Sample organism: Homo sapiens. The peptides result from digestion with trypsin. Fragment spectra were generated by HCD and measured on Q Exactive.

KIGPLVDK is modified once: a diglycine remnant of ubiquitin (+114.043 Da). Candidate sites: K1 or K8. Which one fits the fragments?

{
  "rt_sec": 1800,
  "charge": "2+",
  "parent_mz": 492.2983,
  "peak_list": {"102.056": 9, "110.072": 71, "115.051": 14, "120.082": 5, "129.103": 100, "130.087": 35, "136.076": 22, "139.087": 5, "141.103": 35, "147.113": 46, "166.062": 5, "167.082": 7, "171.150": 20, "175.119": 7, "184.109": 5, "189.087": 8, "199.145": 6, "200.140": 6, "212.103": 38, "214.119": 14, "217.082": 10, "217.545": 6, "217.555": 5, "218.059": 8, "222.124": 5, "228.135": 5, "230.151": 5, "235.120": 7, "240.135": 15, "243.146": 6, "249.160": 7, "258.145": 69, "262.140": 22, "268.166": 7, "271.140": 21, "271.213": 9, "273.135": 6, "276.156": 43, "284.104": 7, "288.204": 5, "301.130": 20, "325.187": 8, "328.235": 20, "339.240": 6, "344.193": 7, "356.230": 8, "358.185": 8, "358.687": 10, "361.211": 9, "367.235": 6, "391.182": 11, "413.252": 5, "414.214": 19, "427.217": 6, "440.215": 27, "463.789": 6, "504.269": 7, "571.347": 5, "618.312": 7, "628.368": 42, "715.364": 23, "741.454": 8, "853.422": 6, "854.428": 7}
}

The assignment to K1 agrees with y1 at 147.113, y2 at 262.140 and y6 at 628.368, while the assignment to K8 does not. It sits on K1: K[GG]IGPLVDK.

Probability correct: 99%
Peak labels:
m/z 129.103: y1-H2O
m/z 147.113: y1
m/z 628.368: y6
m/z 130.087: y1-NH3
m/z 262.140: y2
m/z 328.235: a2
m/z 361.211: y3
m/z 356.230: b2
m/z 741.454: y7
m/z 413.252: b3
m/z 571.347: y5